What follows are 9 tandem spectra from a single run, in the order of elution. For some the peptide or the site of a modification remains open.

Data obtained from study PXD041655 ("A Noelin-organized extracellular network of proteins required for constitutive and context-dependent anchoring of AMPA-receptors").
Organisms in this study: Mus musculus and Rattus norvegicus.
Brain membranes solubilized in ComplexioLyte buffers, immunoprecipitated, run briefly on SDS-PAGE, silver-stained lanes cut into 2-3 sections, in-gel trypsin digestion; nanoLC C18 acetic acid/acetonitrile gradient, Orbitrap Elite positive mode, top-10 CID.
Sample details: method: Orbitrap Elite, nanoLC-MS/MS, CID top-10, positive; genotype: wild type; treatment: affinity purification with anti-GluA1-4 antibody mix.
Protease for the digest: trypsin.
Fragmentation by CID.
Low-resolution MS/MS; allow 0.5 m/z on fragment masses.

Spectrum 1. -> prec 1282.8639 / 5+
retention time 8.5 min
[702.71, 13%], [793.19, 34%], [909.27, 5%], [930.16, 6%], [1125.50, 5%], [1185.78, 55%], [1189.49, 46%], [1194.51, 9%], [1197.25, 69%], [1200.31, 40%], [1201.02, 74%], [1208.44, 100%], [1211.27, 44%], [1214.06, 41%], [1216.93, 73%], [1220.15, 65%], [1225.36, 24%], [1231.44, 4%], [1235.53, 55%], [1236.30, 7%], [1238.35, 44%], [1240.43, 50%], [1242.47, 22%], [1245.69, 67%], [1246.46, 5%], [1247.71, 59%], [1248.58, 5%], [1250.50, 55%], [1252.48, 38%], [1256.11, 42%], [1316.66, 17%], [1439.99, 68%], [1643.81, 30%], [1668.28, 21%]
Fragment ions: none
Potential peptides: none found

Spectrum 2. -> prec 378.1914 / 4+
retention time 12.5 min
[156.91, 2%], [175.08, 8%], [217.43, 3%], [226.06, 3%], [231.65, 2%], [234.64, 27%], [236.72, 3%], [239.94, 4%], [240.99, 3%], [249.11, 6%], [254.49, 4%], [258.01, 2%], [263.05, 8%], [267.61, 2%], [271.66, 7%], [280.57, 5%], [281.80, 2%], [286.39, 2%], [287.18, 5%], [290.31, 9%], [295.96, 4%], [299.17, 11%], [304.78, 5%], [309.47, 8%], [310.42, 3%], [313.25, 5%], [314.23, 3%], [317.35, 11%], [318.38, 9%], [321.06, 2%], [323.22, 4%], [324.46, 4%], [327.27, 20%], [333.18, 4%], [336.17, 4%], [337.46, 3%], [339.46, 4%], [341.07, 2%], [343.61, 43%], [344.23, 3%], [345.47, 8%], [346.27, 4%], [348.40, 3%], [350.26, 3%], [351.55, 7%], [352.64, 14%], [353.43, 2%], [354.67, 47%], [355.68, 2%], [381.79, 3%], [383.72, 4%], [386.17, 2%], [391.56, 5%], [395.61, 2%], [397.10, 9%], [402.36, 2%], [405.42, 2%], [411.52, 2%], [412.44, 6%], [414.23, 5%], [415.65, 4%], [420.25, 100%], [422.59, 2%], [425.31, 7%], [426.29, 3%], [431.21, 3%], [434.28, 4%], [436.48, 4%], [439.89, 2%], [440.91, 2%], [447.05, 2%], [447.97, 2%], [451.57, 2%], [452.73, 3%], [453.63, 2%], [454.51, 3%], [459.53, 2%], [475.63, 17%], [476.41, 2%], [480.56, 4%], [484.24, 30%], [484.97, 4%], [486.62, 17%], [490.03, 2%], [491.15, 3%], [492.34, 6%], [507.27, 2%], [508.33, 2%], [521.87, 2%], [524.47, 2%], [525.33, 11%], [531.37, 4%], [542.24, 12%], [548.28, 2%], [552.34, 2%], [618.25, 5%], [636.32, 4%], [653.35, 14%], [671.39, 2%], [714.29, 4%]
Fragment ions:
* 175.08 = y1
* 234.64 = y3^2+
* 299.17 = y4^2+
* 420.25 = y6^2+
* 484.24 = y7^2+
* 671.39 = b5
* 354.67 = y5-H2O^2+
* 397.10 = b3-H2O
* 525.33 = b4-H2O
* 653.35 = b5-H2O
* 327.27 = b5-H2O^2+
Potential peptides:
#1 EREQQIEEHRR | 0.80

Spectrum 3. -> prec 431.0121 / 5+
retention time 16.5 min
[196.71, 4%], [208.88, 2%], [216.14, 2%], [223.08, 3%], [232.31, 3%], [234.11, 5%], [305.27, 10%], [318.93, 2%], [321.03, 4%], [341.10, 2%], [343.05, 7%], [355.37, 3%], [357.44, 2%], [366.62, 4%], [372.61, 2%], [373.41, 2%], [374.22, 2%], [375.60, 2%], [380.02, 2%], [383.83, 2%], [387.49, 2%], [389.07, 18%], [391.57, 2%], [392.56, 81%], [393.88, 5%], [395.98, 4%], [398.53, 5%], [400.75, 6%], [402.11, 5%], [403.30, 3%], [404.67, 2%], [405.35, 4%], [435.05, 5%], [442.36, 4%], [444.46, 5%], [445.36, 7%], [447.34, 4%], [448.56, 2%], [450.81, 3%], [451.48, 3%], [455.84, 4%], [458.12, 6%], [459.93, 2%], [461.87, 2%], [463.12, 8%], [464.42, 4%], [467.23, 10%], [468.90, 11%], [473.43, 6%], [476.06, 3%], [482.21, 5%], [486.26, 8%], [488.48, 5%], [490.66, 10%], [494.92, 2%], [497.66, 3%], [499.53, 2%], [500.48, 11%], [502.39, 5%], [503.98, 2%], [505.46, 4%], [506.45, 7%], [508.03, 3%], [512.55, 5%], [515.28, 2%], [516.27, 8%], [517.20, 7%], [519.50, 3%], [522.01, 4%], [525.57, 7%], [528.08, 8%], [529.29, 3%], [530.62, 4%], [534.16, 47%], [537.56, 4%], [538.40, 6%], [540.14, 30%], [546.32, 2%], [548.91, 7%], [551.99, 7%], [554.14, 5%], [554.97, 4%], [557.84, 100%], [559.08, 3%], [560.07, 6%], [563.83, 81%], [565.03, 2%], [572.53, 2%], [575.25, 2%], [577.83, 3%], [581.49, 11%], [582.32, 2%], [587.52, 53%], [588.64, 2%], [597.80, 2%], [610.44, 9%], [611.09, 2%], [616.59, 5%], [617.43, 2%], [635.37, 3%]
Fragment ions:
* 234.11 = y2
* 305.27 = y3
* 463.12 = y5
* 534.16 = y6
* 635.37 = y7
* 528.08 = y11^2+
* 587.52 = b18^3+
* 563.83 = y12^2+ or b17^3+
Potential peptides:
#1 SSHGSSKPQEAPHSVTAASASK | 0.99
Modified residues: none
Matched intensity: 27%
Protein's organism: Mus musculus
Residues the ladder does not order: S1-A11, P12-V15, S21-K22

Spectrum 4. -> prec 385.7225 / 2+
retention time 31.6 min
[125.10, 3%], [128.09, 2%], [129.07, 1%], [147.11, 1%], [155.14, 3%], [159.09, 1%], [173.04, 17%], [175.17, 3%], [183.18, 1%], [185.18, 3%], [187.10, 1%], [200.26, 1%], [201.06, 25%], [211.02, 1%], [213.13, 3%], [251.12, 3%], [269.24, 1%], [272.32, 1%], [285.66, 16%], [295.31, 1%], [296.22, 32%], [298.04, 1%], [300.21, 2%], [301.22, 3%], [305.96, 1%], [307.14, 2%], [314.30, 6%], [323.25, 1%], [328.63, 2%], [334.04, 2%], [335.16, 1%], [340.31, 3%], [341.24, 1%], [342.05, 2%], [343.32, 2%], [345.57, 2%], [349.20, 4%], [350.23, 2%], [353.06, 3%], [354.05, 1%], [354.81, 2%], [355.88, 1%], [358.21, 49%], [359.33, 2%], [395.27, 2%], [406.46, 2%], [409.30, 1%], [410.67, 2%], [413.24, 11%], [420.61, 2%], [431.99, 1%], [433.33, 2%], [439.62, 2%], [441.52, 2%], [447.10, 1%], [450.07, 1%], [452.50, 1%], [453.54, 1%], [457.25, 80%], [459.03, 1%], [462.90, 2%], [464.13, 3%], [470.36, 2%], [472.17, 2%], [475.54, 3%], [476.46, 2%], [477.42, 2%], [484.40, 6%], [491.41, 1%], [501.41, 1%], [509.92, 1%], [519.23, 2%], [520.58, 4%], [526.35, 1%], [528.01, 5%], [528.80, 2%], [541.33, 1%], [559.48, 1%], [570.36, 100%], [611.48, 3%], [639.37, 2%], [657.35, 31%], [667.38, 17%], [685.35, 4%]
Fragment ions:
* 358.21 = y3
* 457.25 = y4
* 657.35 = y6
* 314.30 = b3
* 413.24 = b4
* 639.37 = y6-H2O
* 296.22 = b3-H2O
* 359.33 = y3 13C
Potential peptides:
#1 LEAVNPK | 0.70

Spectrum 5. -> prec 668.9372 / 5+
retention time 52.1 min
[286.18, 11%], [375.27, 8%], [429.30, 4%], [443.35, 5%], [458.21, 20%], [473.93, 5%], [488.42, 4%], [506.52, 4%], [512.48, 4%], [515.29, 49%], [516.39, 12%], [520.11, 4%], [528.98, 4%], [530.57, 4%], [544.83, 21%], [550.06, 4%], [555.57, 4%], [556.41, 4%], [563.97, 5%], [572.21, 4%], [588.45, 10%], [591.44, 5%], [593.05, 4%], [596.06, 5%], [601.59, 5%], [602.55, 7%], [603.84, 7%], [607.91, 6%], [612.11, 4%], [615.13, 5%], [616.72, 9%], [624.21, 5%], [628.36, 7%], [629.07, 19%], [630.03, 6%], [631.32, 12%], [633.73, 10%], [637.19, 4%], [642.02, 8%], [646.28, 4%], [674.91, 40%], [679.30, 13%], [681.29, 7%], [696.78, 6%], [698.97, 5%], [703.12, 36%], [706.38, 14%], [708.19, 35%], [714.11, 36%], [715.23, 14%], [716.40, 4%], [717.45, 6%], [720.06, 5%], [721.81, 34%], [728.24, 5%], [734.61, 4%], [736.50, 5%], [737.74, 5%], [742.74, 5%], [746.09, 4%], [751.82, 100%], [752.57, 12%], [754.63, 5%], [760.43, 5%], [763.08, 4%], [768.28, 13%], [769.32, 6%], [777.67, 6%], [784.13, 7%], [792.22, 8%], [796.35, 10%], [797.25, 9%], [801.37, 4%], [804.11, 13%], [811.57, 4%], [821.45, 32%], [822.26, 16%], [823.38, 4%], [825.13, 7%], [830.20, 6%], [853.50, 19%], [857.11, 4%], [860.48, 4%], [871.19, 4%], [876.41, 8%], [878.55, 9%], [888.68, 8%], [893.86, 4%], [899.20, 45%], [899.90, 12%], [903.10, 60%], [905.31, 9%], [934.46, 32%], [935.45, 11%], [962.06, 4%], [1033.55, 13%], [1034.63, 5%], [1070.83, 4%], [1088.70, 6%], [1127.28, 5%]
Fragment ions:
* 458.21 = y4
* 515.29 = y5
* 878.55 = y8
* 1088.70 = y10
* 544.83 = y10^2+
* 714.11 = b22^3+
* 905.31 = b27^3+
* 286.18 = y2-H2O
* 751.82 = b23^3+ or y14^2+
* 876.41 = b18^2+ or b26^3+
* 516.39 = y5 13C
Potential peptides:
#1 KASNPAGSGPNHHAPQLSSDSVLPLYSLGPGER | 0.90
Modified residues: none
Matched intensity: 25%
Protein's organism: Mus musculus
Residues the ladder does not order: K1-V22, P24-L25, Y26-S27, P30-R33

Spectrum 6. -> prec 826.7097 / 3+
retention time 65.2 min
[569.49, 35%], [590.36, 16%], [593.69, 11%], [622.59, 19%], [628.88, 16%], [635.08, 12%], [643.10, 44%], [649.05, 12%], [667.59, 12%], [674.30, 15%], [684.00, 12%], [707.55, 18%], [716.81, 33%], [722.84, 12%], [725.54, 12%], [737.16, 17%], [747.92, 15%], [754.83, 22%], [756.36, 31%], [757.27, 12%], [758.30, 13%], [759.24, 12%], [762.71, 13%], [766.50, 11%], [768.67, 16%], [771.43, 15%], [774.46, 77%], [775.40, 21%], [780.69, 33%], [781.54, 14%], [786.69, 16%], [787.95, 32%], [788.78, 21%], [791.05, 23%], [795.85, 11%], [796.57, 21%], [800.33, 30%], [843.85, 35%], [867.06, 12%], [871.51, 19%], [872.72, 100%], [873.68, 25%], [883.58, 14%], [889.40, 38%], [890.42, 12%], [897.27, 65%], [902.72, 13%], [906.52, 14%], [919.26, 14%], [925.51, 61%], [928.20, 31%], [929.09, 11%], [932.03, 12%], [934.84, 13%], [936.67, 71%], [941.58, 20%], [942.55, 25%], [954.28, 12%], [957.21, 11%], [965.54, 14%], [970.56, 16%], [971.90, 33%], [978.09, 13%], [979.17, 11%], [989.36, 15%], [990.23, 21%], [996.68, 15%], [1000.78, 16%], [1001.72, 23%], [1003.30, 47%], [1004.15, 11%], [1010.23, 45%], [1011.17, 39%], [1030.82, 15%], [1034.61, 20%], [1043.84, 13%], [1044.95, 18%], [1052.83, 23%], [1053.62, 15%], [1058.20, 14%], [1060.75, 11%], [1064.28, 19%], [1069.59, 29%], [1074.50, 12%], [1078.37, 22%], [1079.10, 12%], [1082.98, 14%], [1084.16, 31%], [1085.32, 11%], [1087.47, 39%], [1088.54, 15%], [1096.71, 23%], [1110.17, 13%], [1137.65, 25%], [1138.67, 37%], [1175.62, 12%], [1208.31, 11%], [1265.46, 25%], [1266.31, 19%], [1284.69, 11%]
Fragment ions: none
Potential peptides: not identified

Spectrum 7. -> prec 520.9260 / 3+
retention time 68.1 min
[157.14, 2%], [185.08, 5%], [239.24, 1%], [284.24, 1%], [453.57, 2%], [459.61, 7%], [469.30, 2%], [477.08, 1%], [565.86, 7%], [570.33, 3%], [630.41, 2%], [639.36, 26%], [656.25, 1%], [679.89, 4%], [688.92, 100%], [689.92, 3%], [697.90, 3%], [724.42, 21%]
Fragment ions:
* 469.30 = y3
* 570.33 = y4
* 565.86 = y8^2+
* 639.36 = y9^2+
* 688.92 = y10^2+
* 459.61 = y10^3+
* 724.42 = y11^2+
* 185.08 = b2
* 284.24 = b3
* 679.89 = y10-H2O^2+
Potential peptides:
#1 IAVFDKMWTYMR | 0.99
Modified residues: none
Matched intensity: 92%
Residues the ladder does not order: D5-W8, Y10-R12

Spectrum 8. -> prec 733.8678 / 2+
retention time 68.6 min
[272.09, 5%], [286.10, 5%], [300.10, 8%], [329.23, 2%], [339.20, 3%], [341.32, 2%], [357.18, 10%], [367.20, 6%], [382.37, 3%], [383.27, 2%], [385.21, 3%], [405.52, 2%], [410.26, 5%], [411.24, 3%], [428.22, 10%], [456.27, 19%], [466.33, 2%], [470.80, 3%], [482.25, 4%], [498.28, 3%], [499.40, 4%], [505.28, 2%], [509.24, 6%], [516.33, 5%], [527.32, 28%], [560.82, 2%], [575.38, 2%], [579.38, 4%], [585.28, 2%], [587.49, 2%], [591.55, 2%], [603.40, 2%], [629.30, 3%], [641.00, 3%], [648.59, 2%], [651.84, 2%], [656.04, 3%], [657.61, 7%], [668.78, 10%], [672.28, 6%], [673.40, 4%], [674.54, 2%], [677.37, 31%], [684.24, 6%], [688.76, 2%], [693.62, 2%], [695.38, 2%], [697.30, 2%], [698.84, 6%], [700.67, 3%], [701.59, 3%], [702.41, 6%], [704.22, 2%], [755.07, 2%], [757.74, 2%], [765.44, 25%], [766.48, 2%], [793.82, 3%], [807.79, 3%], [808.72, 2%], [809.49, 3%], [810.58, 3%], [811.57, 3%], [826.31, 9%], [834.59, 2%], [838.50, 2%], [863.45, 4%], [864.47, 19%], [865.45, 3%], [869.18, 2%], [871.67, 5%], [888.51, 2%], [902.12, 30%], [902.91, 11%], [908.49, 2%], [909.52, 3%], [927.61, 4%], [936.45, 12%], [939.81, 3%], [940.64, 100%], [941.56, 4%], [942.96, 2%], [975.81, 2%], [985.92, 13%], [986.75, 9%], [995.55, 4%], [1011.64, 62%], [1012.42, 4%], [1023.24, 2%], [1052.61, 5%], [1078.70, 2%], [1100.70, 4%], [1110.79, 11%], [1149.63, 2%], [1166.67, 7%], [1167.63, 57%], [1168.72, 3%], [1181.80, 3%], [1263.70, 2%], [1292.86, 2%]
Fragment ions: none
Potential peptides: unknown

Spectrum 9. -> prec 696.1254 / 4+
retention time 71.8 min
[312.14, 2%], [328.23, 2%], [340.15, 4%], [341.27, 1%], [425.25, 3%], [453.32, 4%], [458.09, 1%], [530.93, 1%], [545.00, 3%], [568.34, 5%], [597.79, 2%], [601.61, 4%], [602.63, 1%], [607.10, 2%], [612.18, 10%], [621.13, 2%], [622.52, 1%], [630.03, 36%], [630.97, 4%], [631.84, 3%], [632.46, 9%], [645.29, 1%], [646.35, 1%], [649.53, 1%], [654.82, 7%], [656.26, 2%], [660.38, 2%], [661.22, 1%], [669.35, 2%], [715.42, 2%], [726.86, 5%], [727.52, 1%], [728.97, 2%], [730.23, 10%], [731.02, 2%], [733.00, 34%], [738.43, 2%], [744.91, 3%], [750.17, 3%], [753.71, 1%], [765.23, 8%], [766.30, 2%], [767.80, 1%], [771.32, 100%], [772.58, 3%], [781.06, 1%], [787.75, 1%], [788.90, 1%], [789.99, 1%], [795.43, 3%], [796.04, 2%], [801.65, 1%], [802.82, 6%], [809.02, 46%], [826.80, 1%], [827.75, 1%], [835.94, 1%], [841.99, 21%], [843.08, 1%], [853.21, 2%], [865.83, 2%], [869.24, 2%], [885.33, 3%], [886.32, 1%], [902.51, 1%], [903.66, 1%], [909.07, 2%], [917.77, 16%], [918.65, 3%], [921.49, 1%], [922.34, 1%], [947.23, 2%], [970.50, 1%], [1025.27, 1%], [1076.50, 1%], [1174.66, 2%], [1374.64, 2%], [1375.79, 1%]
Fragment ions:
* 545.00 = y9^2+
* 601.61 = y10^2+
* 630.03 = y11^2+
* 730.23 = y13^2+
* 795.43 = y14^2+
* 869.24 = y15^2+
* 917.77 = y16^2+
* 612.18 = y16^3+
* 654.82 = y17^3+
* 733.00 = y19^3+
* 771.32 = y20^3+
* 809.02 = y21^3+
* 841.99 = y22^3+
* 340.15 = b3-H2O
* 453.32 = b4-H2O
* 568.34 = b5-H2O
* 715.42 = b6-H2O
Potential peptides:
#1 EEVIDFSKPFMSLGISIM[Oxidation]IKKPQK | 0.98
Modified residues: oxidation on M18
Matched intensity: 71%
Residues the ladder does not order: F6-S7, S12-L13, S16-K24